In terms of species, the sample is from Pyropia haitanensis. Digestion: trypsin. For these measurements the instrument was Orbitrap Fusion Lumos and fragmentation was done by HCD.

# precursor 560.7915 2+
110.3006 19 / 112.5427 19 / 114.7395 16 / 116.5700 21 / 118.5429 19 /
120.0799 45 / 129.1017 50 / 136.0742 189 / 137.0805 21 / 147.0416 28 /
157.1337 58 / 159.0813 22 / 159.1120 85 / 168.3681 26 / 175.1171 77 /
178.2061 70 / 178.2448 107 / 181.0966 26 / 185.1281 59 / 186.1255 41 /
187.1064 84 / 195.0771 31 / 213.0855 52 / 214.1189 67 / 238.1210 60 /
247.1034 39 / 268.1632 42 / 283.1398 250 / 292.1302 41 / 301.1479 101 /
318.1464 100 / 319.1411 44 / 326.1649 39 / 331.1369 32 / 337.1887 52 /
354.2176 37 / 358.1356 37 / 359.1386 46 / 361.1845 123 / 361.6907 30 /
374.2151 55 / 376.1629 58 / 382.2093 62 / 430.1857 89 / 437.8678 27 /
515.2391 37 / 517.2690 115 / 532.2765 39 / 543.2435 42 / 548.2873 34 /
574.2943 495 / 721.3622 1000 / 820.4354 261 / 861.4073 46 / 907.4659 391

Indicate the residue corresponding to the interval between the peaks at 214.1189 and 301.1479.
The residue matching the gap of 87.0290 is serine (S), residue mass 87.0320.

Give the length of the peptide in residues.
Residue count: 12.

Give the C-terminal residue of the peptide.
Arginine (R).

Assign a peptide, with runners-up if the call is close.
GGVSVFGGVGER
Chance of being right: 99%
Alternative assignments: none close

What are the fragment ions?
mz,ion
175.1171,y1+
361.1845,y3+
517.2690,y5+
574.2943,y6+
721.3622,y7+
820.4354,y8+
907.4659,y9+
532.2765,y11++
214.1189,b3+
301.1479,b4+
283.1398,b4-H2O+
382.2093,b5-H2O+
186.1255,a3+
159.1120,int. VS-CO
187.1064,int. VS
120.0799,imm(F)